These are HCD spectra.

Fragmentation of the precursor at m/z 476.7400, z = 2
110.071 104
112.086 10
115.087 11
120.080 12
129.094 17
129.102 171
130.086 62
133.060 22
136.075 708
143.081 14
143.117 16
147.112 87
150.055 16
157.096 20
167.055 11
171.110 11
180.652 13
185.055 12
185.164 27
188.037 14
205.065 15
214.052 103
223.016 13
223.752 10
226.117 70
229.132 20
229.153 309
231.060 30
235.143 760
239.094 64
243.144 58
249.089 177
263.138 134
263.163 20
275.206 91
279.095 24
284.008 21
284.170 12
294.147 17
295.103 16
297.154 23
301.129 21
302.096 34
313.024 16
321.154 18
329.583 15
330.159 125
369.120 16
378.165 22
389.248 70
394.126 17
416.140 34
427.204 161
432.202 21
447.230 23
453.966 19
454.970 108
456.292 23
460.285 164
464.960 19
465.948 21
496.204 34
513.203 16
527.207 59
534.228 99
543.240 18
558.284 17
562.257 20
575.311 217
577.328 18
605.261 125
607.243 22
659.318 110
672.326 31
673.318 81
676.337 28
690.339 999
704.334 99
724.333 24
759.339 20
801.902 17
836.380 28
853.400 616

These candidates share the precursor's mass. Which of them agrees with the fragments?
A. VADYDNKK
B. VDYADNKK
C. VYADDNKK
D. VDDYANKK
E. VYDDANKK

Answer E: VYDDANKK. A count of matched b and y ions gives 6 for A, 7 for B, 7 for C, 6 for D and 10 for E.

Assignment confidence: confident, 99%
Interpreted peaks:
m/z 690.339: y6
m/z 235.143: a2
m/z 136.075: imm Y
m/z 853.400: y7
m/z 575.311: y5
m/z 129.102: y1-18
m/z 460.285: y4
m/z 427.204: y7^2+
m/z 263.138: b2
m/z 275.206: y2
m/z 147.112: y1
m/z 673.318: y6-17
m/z 389.248: y3
m/z 130.086: y1-17
m/z 243.144: internal-NK
m/z 302.096: internal-DDA
m/z 416.140: internal-DDAN
m/z 672.326: y6-18
m/z 231.060: internal-DD
m/z 836.380: y7-17
m/z 279.095: internal-YD
m/z 378.165: b3
m/z 558.284: y5-17